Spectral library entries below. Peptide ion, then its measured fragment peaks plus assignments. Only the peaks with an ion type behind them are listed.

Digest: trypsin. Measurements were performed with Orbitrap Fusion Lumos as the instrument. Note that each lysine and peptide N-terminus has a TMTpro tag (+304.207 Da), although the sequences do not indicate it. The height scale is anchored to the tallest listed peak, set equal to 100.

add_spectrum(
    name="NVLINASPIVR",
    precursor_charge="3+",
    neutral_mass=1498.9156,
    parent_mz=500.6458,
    mz=np.array([518.3256,631.4095,756.4348,419.2574,484.3235,571.3552,642.3923,869.5186,490.3308,467.2968,744.4934,175.1187,739.4076,242.6653,603.4147,852.4909,257.1597,211.1441,228.1338,183.1491,387.2700,186.0870,158.0921,274.1875,310.2107,554.3299,738.4247,391.2627,851.5105,858.5385,553.3439,298.1761,299.1718,305.2145]),
    height=np.array([100,63,53,42,30,23,20,19,18,9,8,8,7,6,6,5,4,3,3,3,3,3,3,3,2,2,2,2,2,1,1,1,1,1]),
    ion=["b2","b3","y7","b1","y4","y5","y6","y8","a2","y4-NH3","b4","y1","y7-NH3","y4++","a3","y8-NH3","y2-NH3","internal-PI","internal-IN","internal-PI-CO","y3","internal-NA","y1-NH3","y2","internal-PIV","y5-NH3","y7-H2O","a1","y8-H2O","b5","y5-H2O","internal-SPI","internal-INA","intact tag"]
)
Reliability: 99%

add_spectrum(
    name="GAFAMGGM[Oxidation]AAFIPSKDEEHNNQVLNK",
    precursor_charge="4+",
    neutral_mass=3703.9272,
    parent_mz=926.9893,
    mz=np.array([1131.1130,651.3783,1130.6111,678.4466,896.4609,565.3627,782.4188,1122.5990,451.3198,1122.0991,777.5148,580.3408,1261.1886,839.4394,1187.1548,754.4131,433.2739,990.5020,305.2143,393.1270,979.4946,120.0805,1260.6868,732.4218,1332.6506,905.5751,754.0751,1268.6423,262.0853,1445.7219,1043.4998,635.8632,1019.6166,1296.2026,1382.7240,1381.7297,333.1223]),
    height=np.array([100,61,60,55,43,40,40,37,27,24,22,21,14,13,12,12,10,9,9,9,9,8,8,8,8,7,7,7,7,7,7,6,6,6,6,6,5]),
    ion=["y14++ isotope","b4","y14++","y3","b7","y2","b5","y14-NH3++ isotope","y1","y14-NH3++","y4","b3","y16++ isotope","b6","y15++","y14+++ isotope","b2","internal-PSKDEE","intact tag","internal-MGGM[Oxidation]","b8-CH4SO","imm F","y16++","internal-PSKD","b11","y5","y14+++","b11-CH4SO","internal-GGM[Oxidation]","b12","b8","y8++","y6","y17++","y9-NH3","b12-CH4SO","internal-GGM[Oxidation]A"]
)
Reliability: 99%

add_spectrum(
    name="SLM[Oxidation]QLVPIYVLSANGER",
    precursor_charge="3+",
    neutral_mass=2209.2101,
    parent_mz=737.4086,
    mz=np.array([1218.6400,780.4209,505.3299,652.3624,1008.5070,183.1483,893.5056,746.3737,633.2928,845.4426,992.5753,374.2061,211.1437,716.4235,928.5810,588.3635,473.2763,1318.7195,175.1182,1317.7065,829.5117,392.2457,213.1606]),
    height=np.array([100,71,39,37,34,27,24,19,19,16,15,13,12,10,10,9,7,7,6,6,6,5,4]),
    ion=["y11","b4","b2","b3","y9","internal-PI-CO","b5","y7","y6","y8","b6","internal-PIY","internal-PI","b4-CH4SO","b6-CH4SO","b3-CH4SO","internal-VPIY","y12 isotope","y1","y12","b5-CH4SO","b1","internal-LV"]
)
Reliability: 99%

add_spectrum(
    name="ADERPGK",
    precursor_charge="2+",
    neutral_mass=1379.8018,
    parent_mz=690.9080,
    mz=np.array([445.7730,890.5384,682.3951,605.3943,491.2787,776.4245,761.4943,759.3961,620.3190,681.9019,381.2520,305.2153,1005.5693,376.2533,873.5156,503.2864,872.5285]),
    height=np.array([100,79,53,46,30,26,11,10,9,9,9,8,7,6,5,4,3]),
    ion=["y5++","y5","precursor-NH3++","y3","b2","b4","y4","b4-NH3","b3","precursor-H2O++","y4++","intact tag","y6","b1","y5-NH3","y6++","y5-H2O"]
)
Reliability: 85%

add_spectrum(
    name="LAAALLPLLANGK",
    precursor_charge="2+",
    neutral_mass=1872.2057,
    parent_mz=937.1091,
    mz=np.array([744.4932,857.5743,631.4105,508.3414,418.2979,560.3741,489.3342,1016.6417,829.5847,451.3174,305.2135,693.4247]),
    height=np.array([100,87,74,74,44,37,32,22,13,11,11,10]),
    ion=["b5","b6","b4","y2","b1","b3","b2","y7","a6","y1","intact tag","y4"]
)
Reliability: 99%

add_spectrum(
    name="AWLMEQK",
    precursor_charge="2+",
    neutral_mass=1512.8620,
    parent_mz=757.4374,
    mz=np.array([376.2514,675.4130,562.3289,839.4613,451.3192,305.2138,806.4526,708.4206,952.5422,935.4964,1138.6249,579.3777,348.2558,1063.5540,647.4191,534.3325,748.4368,420.2369,690.4111,544.3200]),
    height=np.array([100,74,65,58,55,54,51,48,40,39,36,32,29,24,19,9,8,8,8,7]),
    ion=["b1","b3","b2","y4","y1","intact tag","b4","y3","y5","b5","y6","y2","a1","b6","a3","a2","precursor-H2O++","y4++","y3-H2O","b2-H2O"]
)
Reliability: 99%